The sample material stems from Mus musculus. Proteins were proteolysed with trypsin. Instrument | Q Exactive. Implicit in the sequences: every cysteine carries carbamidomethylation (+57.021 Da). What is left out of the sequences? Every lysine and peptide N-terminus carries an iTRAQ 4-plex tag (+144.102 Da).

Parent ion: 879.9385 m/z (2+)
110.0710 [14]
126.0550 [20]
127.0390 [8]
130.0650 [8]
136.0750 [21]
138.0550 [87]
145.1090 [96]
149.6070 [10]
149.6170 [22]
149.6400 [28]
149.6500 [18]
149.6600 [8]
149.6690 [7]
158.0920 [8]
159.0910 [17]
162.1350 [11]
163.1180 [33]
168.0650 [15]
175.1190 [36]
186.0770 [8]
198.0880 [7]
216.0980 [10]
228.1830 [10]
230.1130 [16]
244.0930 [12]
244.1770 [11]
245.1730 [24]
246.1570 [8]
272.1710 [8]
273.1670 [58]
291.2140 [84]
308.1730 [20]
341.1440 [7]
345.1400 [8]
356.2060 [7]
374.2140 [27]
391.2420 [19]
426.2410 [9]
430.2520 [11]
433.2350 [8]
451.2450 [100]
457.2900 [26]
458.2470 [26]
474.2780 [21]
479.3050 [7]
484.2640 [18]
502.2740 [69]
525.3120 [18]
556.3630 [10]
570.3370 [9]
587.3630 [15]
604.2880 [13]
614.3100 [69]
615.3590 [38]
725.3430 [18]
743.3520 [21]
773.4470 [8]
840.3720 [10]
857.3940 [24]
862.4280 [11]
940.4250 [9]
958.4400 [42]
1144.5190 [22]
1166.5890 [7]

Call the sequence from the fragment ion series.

The 2+ precursor at m/z 879.9385 corresponds to a neutral mass of 1757.862 Da.

From the C-terminus, the y series, with water plus one proton (19.018) as its origin:
y1 291.2140: +272.1962 = K(+144.10)
y2 451.2450: +160.0310 = C(+57.02)
y3 614.3100: +163.0650 = Y
y4 743.3520: +129.0420 = E
y5 857.3940: +114.0420 = N
y6 958.4400: +101.0460 = T
y7 1144.5190: +186.0790 = W
Difference between MH+ and the last y ion: 614.35 = an open gap

The b-ion series, read from the N-terminus, with a start of 1.007 (one proton):
b1 273.1670: +272.1597 = Q with the terminal +144.10
b2 374.2140: +101.0470 = T
b3 502.2740: +128.0600 = Q
b4 615.3590: +113.0850 = L/I

Peptide matched to the spectrum: QTQLWTNEYCK, computed mass 1757.865 Da. These steps cannot tell L from I.

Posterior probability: 0.99
Peak identities:
136.0750	Y immonium
145.1090	whole tag
159.0910	W immonium
198.0880	int(TN-H2O)
216.0980	int(TN)
230.1130	int(TQ)
244.0930	int(NE)
245.1730	a1
273.1670	b1
291.2140	y1
345.1400	int(TNE)
356.2060	b2-H2O
374.2140	b2
433.2350	y2-H2O
451.2450	y2
474.2780	a3
484.2640	b3-H2O
502.2740	b3
587.3630	a4
614.3100	y3
615.3590	b4
725.3430	y4-H2O
743.3520	y4
840.3720	y5-NH3
857.3940	y5
940.4250	y6-H2O
958.4400	y6
1144.5190	y7